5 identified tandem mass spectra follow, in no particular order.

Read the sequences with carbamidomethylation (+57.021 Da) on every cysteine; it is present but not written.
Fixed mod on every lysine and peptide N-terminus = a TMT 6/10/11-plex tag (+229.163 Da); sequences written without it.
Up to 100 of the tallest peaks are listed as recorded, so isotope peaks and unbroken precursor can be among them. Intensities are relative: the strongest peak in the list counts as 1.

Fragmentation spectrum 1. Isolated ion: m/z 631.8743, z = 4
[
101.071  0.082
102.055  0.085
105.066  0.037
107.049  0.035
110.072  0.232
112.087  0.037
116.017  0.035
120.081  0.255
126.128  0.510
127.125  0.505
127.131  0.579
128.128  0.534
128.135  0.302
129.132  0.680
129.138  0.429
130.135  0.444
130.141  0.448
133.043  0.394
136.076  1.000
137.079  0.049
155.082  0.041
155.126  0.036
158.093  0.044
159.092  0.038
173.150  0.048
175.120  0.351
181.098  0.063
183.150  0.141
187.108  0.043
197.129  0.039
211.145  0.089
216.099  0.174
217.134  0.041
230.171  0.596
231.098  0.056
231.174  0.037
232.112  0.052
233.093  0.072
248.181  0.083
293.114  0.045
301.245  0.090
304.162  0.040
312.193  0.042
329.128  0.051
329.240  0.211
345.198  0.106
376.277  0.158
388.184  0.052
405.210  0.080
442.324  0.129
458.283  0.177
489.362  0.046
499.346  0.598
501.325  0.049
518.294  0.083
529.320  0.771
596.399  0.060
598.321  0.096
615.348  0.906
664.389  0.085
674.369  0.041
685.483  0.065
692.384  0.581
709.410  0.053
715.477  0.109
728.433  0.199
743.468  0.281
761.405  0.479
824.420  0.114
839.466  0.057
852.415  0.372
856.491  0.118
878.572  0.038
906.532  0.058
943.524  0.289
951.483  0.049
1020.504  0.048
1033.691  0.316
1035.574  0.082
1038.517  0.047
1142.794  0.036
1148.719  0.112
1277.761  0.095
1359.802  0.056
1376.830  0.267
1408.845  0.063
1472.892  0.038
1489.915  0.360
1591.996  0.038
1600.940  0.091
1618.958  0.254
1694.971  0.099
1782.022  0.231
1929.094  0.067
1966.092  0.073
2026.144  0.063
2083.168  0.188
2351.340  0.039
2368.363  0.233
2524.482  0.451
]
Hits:
* VIGPFYEIVEDKKSGR | 99%
Elemental formula: C108[13C]12H193N24[15N]3O31
Explained intensity: 59%
Observed mass: 2523.468 Da
Peak annotations: 136.08 -> imm Y; 129.13 -> tag reporter; 499.35 -> b3; 230.17 -> tag ion; 127.13 -> tag reporter; 128.13 -> tag reporter; 126.13 -> tag reporter; 127.13 -> tag reporter; 2524.48 -> prec; 130.14 -> tag reporter; 130.14 -> tag reporter; 129.14 -> tag reporter; 1489.92 -> y9; 175.12 -> y1; 1033.69 -> y5; 128.14 -> tag reporter; 743.47 -> b5; 1376.83 -> y8; 120.08 -> imm F; 1618.96 -> y10; 1782.02 -> y11; 329.24 -> b1; 2083.17 -> y14; 442.32 -> b2; 1148.72 -> y6; 715.48 -> a5; 1277.76 -> y7; 1600.94 -> y10-H2O; 301.25 -> a1; 102.06 -> imm E; 1035.57 -> b7; 1929.09 -> y12; 2026.14 -> y13; 596.40 -> b4; 906.53 -> b6; 1359.80 -> y8-NH3; 137.08 -> imm Y 13C; 158.09 -> y1-NH3; 1472.89 -> y9-NH3; 112.09 -> imm R-NH3; 231.17 -> tag ion 13C

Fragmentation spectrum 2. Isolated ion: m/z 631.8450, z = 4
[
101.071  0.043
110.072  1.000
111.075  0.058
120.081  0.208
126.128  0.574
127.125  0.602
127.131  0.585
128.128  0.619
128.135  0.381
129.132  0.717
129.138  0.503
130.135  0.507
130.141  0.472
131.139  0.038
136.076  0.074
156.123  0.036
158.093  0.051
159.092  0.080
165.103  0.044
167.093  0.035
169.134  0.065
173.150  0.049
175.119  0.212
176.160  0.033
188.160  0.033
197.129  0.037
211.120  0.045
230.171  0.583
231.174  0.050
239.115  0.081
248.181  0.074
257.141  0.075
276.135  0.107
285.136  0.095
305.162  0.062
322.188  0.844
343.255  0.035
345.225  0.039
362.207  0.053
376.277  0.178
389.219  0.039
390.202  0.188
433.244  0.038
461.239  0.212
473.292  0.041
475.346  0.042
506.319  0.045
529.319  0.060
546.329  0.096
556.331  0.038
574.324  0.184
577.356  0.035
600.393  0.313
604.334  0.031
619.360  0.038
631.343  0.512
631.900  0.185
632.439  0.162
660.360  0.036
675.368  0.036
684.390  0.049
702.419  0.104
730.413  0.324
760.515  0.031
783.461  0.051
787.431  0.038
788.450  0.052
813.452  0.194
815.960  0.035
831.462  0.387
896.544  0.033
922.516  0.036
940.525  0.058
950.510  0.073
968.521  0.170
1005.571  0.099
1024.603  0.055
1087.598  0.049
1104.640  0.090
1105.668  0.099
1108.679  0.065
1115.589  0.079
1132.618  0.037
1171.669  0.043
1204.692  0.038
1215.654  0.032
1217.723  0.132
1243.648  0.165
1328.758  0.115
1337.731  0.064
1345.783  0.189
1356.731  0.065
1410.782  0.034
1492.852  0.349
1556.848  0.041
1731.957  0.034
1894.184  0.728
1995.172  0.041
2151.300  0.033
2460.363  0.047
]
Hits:
* CAIGVTHFQLVQM(+15.99)KDFR | 99%
Elemental formula: C107[13C]8H184N28[15N]2O29S2
Explained intensity: 74%
Observed mass: 2523.351 Da
Peak annotations: 110.07 -> imm H; 322.19 -> y2; 129.13 -> tag reporter; 128.13 -> tag reporter; 127.13 -> tag reporter; 127.13 -> tag reporter; 230.17 -> tag ion; 126.13 -> tag reporter; 130.14 -> tag reporter; 129.14 -> tag reporter; 130.14 -> tag reporter; 831.46 -> b6; 128.14 -> tag reporter; 1492.85 -> y10-CH4SO; 730.41 -> b5; 175.12 -> y1; 461.24 -> b2; 120.08 -> imm F; 813.45 -> b6-H2O; 1345.78 -> y9-CH4SO; 390.20 -> b1; 574.32 -> b3; 968.52 -> b7; 1243.65 -> b9; 1217.72 -> y8-CH4SO; 276.14 -> FQ internal; 702.42 -> a5; 1005.57 -> y6-CH4SO; 546.33 -> a3; 285.14 -> HF internal; 1104.64 -> y7-CH4SO; 239.12 -> TH internal; 1115.59 -> b8; 257.14 -> HF-CO internal; 950.51 -> b7-H2O; 1356.73 -> b10; 305.16 -> y2-NH3; 111.08 -> imm H 13C; 940.53 -> a7; 362.21 -> a1; 158.09 -> y1-NH3; 231.17 -> tag ion 13C; 1087.60 -> a8; 211.12 -> TH-CO internal; 101.07 -> imm Q; 1556.85 -> y10; 473.29 -> KD internal; 389.22 -> FQL internal; 433.24 -> a2; 131.14 -> tag reporter; 1215.65 -> a9

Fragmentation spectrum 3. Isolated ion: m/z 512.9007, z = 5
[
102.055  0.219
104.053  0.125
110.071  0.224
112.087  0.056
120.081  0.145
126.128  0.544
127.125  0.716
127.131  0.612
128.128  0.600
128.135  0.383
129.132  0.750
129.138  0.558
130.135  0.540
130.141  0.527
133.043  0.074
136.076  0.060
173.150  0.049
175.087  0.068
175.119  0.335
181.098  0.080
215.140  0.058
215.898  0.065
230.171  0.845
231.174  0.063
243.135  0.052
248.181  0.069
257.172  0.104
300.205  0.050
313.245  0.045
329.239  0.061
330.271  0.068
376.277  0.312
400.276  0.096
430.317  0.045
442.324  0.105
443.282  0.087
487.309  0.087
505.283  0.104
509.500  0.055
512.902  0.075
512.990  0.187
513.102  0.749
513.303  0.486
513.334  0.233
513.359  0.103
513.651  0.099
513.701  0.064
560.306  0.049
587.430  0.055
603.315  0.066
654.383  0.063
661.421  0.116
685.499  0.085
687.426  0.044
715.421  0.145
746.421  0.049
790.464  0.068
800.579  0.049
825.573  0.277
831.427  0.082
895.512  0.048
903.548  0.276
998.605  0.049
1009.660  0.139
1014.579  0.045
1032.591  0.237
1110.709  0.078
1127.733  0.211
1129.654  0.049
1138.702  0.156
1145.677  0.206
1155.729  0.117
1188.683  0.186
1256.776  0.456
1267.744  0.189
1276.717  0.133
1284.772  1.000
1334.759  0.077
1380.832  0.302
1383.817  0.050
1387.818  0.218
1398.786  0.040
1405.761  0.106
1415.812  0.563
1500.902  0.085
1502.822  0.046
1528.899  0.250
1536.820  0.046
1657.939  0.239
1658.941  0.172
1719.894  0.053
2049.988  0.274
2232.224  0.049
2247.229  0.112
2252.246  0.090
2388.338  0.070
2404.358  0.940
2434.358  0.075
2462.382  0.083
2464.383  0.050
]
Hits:
* KVRPSEEMLELEKER | 99%
Elemental formula: C103[13C]12H197N26[15N]3O33S
Explained intensity: 63%
Observed mass: 2559.467 Da
Peak annotations: 1284.77 -> b7; 230.17 -> tag ion; 129.13 -> tag reporter; 127.13 -> tag reporter; 127.13 -> tag reporter; 128.13 -> tag reporter; 1415.81 -> b8; 129.14 -> tag reporter; 126.13 -> tag reporter; 130.14 -> tag reporter; 130.14 -> tag reporter; 1256.78 -> a7; 128.14 -> tag reporter; 175.12 -> y1; 825.57 -> b3-NH3; 903.55 -> y5; 1528.90 -> b9; 1657.94 -> b10; 1032.59 -> y6; 102.06 -> imm E; 1387.82 -> a8; 1127.73 -> a6; 1145.68 -> y7; 1267.74 -> b7-NH3; 1658.94 -> b10 13C; 1138.70 -> b6-NH3; 1009.66 -> b5-NH3; 1276.72 -> y8; 104.05 -> imm M; 1155.73 -> b6; 661.42 -> y3; 1405.76 -> y9; 1500.90 -> a9; 512.90 -> prec^5; 790.46 -> y4; 231.17 -> tag ion 13C; 112.09 -> imm R-NH3; 509.50 -> prec-NH3^5; 587.43 -> b1; 1014.58 -> y6-H2O; 1398.79 -> b8-NH3

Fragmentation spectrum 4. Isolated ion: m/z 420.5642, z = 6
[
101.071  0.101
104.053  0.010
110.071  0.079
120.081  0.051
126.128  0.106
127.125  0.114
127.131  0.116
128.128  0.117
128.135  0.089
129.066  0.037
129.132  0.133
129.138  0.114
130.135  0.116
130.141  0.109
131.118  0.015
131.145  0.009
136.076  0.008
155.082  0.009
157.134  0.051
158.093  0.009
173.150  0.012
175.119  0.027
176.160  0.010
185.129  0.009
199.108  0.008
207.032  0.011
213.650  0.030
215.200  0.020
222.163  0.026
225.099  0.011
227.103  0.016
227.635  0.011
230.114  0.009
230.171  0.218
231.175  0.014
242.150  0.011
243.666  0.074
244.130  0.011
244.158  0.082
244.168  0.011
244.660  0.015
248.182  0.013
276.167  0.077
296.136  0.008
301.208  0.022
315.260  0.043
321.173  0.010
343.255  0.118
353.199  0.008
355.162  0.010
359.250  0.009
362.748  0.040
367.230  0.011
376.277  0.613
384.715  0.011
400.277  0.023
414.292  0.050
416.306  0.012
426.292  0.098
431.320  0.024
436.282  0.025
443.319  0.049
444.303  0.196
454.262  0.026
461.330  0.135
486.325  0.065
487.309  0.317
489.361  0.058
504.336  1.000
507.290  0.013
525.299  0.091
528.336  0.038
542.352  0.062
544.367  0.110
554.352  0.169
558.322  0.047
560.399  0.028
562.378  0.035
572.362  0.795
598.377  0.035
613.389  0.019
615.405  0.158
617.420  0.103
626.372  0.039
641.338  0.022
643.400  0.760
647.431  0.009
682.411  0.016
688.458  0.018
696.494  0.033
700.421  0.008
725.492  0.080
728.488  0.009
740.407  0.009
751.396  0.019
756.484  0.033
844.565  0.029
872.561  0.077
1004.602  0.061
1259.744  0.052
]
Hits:
* HSAPEQLLASHLQHVHLDTR | 90%
Elemental formula: C107[13C]4H177N34[15N]O32
Explained intensity: 22%
Observed mass: 2517.342 Da
Peak annotations: 230.17 -> tag ion; 129.13 -> tag reporter; 128.13 -> tag reporter; 130.14 -> tag reporter; 127.13 -> tag reporter; 127.13 -> tag reporter; 129.14 -> tag reporter; 130.14 -> tag reporter; 126.13 -> tag reporter; 101.07 -> imm Q; 525.30 -> b3; 128.14 -> tag reporter; 110.07 -> imm H; 276.17 -> y2; 175.12 -> y1; 454.26 -> b2; 641.34 -> y5; 751.40 -> b5; 231.18 -> tag ion 13C; 507.29 -> b3-H2O; 244.13 -> y4-NH3^2; 367.23 -> b1; 227.64 -> b2^2; 321.17 -> y5^2; 740.41 -> y6; 131.15 -> tag reporter; 158.09 -> y1-NH3

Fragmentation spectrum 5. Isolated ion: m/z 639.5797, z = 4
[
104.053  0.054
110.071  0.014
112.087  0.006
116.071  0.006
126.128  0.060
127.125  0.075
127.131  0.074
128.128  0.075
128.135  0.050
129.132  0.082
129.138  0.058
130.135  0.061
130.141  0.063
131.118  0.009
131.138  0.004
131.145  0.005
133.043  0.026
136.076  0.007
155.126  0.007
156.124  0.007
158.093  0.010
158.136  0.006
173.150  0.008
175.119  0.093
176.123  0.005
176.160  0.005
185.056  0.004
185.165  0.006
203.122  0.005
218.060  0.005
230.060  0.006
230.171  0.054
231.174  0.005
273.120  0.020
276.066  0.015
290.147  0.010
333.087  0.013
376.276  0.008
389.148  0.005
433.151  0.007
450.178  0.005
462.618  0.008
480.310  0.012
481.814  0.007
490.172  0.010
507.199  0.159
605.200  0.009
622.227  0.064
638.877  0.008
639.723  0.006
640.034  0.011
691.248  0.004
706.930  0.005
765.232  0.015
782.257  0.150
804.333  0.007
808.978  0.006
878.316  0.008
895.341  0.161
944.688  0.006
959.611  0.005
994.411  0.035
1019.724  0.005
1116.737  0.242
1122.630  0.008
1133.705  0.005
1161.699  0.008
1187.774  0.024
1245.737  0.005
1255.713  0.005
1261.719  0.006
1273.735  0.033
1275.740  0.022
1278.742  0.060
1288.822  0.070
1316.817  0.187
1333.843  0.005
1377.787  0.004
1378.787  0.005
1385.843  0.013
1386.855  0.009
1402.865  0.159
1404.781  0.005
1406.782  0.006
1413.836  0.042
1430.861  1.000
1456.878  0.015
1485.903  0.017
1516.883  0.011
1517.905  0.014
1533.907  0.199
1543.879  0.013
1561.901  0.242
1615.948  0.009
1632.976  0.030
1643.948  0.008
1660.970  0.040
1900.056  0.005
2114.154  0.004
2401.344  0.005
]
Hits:
* KKGDAENMVLCDGCDR | 99%
Elemental formula: C96[13C]12H182N27[15N]3O34S3
Explained intensity: 89%
Observed mass: 2554.290 Da
Peak annotations: 1430.86 -> b7; 1561.90 -> b8; 1116.74 -> b4; 1533.91 -> a8; 1316.82 -> b6; 895.34 -> y7; 507.20 -> y4; 1402.87 -> a7; 782.26 -> y6; 175.12 -> y1; 129.13 -> tag reporter; 128.13 -> tag reporter; 127.13 -> tag reporter; 127.13 -> tag reporter; 1288.82 -> a6; 622.23 -> y5; 130.14 -> tag reporter; 130.14 -> tag reporter; 126.13 -> tag reporter; 129.14 -> tag reporter; 104.05 -> imm M; 230.17 -> tag ion; 128.14 -> tag reporter; 1413.84 -> b7-NH3; 1660.97 -> b9; 994.41 -> y8; 1632.98 -> a9; 133.04 -> imm C(cam); 1187.77 -> b5; 273.12 -> y2-NH3; 765.23 -> y6-NH3; 276.07 -> CD internal; 333.09 -> CDG internal; 1543.88 -> b8-H2O; 290.15 -> y2; 158.09 -> y1-NH3; 490.17 -> y4-NH3; 605.20 -> y5-NH3; 878.32 -> y7-NH3; 1643.95 -> b9-NH3; 433.15 -> y3-NH3; 112.09 -> imm R-NH3; 944.69 -> b2; 176.12 -> y1 13C; 131.15 -> tag reporter; 231.17 -> tag ion 13C; 706.93 -> b7-H2O^2; 389.15 -> LCD internal; 450.18 -> y3; 218.06 -> GC internal; 131.14 -> tag reporter

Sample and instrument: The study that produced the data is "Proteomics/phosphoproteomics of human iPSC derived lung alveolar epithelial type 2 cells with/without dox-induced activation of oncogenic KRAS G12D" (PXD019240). organism=Homo sapiens. Proteins were proteolysed with trypsin. The experiment used Q Exactive HF-X as its mass spectrometer. Where isotope peaks gave a fragment's charge, it was converted to its singly charged m/z.